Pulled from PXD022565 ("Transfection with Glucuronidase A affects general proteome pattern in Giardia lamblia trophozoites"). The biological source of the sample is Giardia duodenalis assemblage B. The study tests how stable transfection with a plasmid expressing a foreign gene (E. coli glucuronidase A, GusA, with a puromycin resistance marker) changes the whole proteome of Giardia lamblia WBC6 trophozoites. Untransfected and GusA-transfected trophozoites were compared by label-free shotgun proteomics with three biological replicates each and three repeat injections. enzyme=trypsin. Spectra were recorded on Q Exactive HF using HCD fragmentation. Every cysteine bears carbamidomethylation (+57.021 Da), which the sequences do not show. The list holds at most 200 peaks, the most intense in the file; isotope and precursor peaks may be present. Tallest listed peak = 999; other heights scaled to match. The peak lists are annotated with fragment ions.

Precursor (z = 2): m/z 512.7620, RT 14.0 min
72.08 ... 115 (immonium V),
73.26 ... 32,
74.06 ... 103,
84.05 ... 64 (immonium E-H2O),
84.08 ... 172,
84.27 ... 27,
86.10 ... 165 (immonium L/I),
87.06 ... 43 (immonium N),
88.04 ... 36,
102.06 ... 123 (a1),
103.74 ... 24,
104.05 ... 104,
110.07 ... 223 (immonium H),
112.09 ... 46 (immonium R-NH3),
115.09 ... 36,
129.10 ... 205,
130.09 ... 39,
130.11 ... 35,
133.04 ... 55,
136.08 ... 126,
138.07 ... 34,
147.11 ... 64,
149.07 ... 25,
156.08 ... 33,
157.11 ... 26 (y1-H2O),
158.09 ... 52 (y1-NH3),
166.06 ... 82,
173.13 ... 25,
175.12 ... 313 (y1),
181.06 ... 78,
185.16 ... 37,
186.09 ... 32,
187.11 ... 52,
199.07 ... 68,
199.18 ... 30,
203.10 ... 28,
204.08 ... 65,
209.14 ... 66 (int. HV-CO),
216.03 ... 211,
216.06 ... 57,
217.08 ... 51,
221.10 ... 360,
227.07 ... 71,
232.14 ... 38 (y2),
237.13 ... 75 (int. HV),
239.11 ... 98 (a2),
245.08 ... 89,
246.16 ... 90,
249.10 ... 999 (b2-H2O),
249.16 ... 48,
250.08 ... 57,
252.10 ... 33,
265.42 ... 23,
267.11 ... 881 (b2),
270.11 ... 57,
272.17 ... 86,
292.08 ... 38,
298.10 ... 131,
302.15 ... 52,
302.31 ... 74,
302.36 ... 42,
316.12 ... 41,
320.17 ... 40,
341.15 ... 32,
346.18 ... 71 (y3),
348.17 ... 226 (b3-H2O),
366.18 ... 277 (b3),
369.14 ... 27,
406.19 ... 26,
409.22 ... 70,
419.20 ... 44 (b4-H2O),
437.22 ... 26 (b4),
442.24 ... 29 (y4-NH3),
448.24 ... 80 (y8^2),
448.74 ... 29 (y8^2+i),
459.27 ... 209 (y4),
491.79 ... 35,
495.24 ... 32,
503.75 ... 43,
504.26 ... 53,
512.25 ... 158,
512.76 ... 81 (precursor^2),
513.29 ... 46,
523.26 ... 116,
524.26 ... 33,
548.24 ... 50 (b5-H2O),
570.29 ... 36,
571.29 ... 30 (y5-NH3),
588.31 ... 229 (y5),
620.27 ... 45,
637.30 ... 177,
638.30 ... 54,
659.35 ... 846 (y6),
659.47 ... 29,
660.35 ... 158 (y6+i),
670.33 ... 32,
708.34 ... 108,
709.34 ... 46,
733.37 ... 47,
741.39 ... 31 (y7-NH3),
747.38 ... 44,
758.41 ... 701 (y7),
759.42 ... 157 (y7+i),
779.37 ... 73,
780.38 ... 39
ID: EHVAELNGR
P(correct): 0.99
Close rivals: none in contention
PTMs: none
Elemental formula: C42H69N15O15
From protein: Putative Alpha-SNAP (QR46_4645, A0A132NMU4)
Protein positions: 377-385
Taxon: Giardia duodenalis
Order not fixed by the main ion series: none
Probable second peptide in the scan: EDAANNYAR/2 at m/z 512.23, with b2 245.08, y2 246.16, b3 316.12, y3 409.22, y4 523.26, y5 637.30, y6 708.34